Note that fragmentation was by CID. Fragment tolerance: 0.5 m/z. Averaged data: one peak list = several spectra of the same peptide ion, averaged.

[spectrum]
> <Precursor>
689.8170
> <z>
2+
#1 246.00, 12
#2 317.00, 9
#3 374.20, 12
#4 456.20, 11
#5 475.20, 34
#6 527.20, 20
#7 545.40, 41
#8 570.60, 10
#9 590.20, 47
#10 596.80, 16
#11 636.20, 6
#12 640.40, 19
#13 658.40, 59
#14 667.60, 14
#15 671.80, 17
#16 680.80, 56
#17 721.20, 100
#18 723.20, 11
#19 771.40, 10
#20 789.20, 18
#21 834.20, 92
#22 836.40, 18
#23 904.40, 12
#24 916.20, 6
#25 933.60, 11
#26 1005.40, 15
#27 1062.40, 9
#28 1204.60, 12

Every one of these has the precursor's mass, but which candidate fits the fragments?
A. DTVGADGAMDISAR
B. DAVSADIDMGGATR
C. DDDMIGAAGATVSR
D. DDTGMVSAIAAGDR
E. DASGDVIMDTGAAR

Best fit: E
Matched ions (b and y): 3 for A, 2 for B, 3 for C, 1 for D and 16 for E.

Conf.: 0.99
Fragment ions:
  246.00 y2 or a3
  317.00 y3
  374.20 y4
  475.20 y5
  527.20 b6-H2O
  545.40 b6
  590.20 y6
  596.80 y12²⁺
  640.40 b7-H2O
  658.40 b7
  680.80 p-H2O²⁺
  721.20 y7
  771.40 b8-H2O
  789.20 b8
  834.20 y8
  904.40 b9
  916.20 y9-NH3
  933.60 y9
  1005.40 b10
  1062.40 b11
  1204.60 b13